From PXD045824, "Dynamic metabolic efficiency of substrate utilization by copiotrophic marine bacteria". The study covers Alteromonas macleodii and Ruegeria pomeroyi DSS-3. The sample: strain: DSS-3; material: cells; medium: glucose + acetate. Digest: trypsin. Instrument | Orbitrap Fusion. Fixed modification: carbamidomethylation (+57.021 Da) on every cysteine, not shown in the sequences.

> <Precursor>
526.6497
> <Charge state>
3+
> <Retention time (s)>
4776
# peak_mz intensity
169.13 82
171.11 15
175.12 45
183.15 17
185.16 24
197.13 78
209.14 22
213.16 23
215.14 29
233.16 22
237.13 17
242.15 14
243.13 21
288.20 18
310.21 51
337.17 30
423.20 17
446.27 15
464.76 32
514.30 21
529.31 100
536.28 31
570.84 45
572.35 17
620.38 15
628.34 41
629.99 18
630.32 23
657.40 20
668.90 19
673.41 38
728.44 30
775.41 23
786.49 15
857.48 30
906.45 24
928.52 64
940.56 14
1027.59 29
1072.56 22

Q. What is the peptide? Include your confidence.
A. AGLPVLVAEAKPSVAR
Chance of being right: 99%

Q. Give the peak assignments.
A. y1 = 175.12, b3 = 242.15, int. LPV = 310.21, y13^3+ = 446.27, y9^2+ = 464.76, y10^2+ = 514.30, y5 = 529.31, y11^2+ = 570.84, y12^2+ = 620.38, y6 = 657.40, y13^2+ = 668.90, y7 = 728.44, y8 = 857.48, y9 = 928.52, y10 = 1027.59
Probably mixed in: HVADLHMFPNELR, charge 3, m/z 526.93; its peaks: b2 = 237.13, y2 = 288.20, b4 = 423.20, b5 = 536.28, y5 = 628.34, y6 = 775.41, y7 = 906.45